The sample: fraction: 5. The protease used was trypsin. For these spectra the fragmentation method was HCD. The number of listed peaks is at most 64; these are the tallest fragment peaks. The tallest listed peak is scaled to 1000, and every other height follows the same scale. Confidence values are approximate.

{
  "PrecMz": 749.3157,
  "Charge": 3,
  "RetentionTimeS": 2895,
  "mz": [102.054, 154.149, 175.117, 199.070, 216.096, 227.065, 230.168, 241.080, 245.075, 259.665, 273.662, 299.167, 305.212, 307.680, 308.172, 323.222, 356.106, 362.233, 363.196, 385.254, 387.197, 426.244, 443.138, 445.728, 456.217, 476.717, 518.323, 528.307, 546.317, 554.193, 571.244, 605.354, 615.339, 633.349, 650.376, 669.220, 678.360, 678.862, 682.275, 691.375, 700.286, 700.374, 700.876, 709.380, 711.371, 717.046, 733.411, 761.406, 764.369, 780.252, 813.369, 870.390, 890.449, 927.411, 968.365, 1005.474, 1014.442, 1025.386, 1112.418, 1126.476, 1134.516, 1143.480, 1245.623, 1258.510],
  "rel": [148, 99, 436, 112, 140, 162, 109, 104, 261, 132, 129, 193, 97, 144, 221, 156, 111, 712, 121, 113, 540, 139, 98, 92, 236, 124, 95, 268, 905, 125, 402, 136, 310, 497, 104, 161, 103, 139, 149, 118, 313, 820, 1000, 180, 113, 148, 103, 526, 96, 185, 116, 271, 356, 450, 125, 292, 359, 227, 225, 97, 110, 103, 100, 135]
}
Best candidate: (+304.21)-GPSSQEDESGGLEDS(+79.97)PDR
Certainty: 99%
Mods: a TMTpro tag on the N-terminus and phosphorylation on S15
Monoisotopic mass: 2244.9344 Da
Mass error: -4.1 ppm
Share of listed intensity explained: 64%
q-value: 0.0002
Order not fixed by the main ion series: P2-S3, G11-E13, P16-D17
Explained peaks: 546.317 [b3]; 362.233 [b1]; 387.197 [y3]; 761.406 [b5]; 633.349 [b4]; 927.411 [y9-H3PO4]; 175.117 [y1]; 571.244 [y5-H3PO4]; 1014.442 [y10-H3PO4]; 890.449 [b6]; 700.286 [y6-H3PO4]; 615.339 [b4-H2O]; 1005.474 [b7]; 870.390 [y8-H3PO4]; 528.307 [b3-H2O]; 245.075 [int. ED]; 456.217 [y4-H3PO4]; 1025.386 [y9]; 1112.418 [y10]; 780.252 [y6-H2O]; 227.065 [int. ED-H2O]; 669.220 [y5]; 102.054 [Imm-E]; 216.096 [int. SQ]; 605.354 [a4]; 1258.510 [y12-H3PO4]; 968.365 [y8]; 554.193 [y4]; 813.369 [y7-H3PO4]; 1134.516 [b8]; 733.411 [a5]; 1143.480 [y11-H3PO4]; 305.212 [intact tag]; 518.323 [a3]